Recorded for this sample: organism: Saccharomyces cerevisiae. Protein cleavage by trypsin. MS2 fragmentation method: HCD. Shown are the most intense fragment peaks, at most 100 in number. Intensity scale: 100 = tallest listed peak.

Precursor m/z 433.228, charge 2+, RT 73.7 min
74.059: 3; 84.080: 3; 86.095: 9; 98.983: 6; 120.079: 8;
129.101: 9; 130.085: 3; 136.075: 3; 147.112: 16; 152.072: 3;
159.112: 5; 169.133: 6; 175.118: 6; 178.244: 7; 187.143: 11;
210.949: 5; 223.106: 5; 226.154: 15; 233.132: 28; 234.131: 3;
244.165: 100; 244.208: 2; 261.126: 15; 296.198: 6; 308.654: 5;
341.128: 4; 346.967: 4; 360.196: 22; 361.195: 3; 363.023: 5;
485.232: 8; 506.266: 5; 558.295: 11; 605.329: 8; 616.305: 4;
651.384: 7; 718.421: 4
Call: M(ox)LVFDPK [99%]
Molecular formula: C40H64N8O11S; Calculated monoisotopic mass: 864.4415 Da; Explained intensity: 71%; Bonds covered: 5 of 6; Order not fixed by the main ion series: F4-D5
What each peak is: {"immonium K-NH3": 84.080, "immonium L/I": 86.095, "immonium F": 120.079, "y1-H2O": 129.101, "y1-NH3": 130.085, "y1": 147.112, "y2-H2O": 226.154, "a2": 233.132, "y2": 244.165, "b2": 261.126, "b3-CH4SO": 296.198, "b3": 360.196, "y4": 506.266, "b5-CH4SO": 558.295, "y5": 605.329, "y6": 718.421}